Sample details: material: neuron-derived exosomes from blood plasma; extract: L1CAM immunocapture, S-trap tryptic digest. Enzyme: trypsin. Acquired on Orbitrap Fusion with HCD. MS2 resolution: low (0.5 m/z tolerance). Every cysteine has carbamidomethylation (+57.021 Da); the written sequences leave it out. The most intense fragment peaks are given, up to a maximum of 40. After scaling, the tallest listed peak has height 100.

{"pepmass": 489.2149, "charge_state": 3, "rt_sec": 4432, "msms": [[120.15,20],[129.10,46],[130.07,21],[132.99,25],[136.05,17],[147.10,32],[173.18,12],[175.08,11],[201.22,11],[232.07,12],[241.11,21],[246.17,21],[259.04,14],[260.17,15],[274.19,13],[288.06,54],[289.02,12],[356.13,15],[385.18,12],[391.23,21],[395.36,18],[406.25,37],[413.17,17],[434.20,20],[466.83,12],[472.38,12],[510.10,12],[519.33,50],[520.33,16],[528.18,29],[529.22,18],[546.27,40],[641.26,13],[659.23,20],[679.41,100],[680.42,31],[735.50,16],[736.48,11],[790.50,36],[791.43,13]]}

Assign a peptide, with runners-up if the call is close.
EEDGDLQCLCVK, almost certain, 99%

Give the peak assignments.
129.10 is y1-H2O, 147.10 is y1, 241.11 is b2-H2O, 246.17 is y2, 259.04 is b2, 260.17 is y4^2, 356.13 is b3-H2O, 385.18 is b7-H2O^2, 406.25 is y3, 413.17 is b4-H2O, 519.33 is y4, 520.33 is y4 isotope, 528.18 is b5-H2O, 546.27 is b5, 641.26 is b6-H2O, 659.23 is b6, 679.41 is y5, 680.42 is y5 isotope

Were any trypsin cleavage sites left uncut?
Missed sites: 0.

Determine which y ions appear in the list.
y1, y2, y3, y4 and y5.